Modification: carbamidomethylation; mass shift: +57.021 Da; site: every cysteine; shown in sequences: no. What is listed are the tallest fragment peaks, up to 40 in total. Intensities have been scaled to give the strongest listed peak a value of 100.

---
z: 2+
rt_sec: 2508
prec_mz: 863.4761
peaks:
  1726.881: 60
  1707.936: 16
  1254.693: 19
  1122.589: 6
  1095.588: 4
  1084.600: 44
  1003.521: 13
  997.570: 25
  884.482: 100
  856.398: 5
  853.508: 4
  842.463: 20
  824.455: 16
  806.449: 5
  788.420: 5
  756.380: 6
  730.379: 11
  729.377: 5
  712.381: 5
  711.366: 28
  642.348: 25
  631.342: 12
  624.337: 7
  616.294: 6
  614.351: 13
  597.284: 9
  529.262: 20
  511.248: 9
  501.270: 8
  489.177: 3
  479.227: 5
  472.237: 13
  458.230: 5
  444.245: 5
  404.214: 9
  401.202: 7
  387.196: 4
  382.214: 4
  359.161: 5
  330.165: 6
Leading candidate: ITDAAGLSLPGVNIQEK
Confidence: very strong, 99%
Alternatives: none
Modifications: none
Chemical formula: C75H128N20O26
Error: +3.9 ppm
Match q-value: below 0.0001
From protein: TonB-linked outer membrane protein, SusC/RagA family (SAMN05444388_10710, A0A1M5QGJ0)
Organism: Flavobacterium johnsoniae
Observed mass: 1724.938 Da
Residues the ladder does not order: I1-D3, P10-V12, N13-I14, Q15-K17
Peak labels: y(3) at 404.21, y(5) at 631.34, y(8) at 884.48, y(9) at 997.57, y(10) at 1084.60, y(12) at 1254.69, b(3) at 330.17, b(4) at 401.20, b(5) at 472.24, b(6) at 529.26, b(7) at 642.35, b(8) at 729.38, b(9) at 842.46, b(6)-H2O at 511.25, b(7)-H2O at 624.34, b(8)-H2O at 711.37, b(9)-H2O at 824.46, a(5) at 444.25, a(6) at 501.27, a(7) at 614.35

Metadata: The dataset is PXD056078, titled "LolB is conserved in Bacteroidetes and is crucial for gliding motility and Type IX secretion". Source species: Flavobacterium johnsoniae. The proteins underwent trypsin digestion. MS used: timsTOF Pro.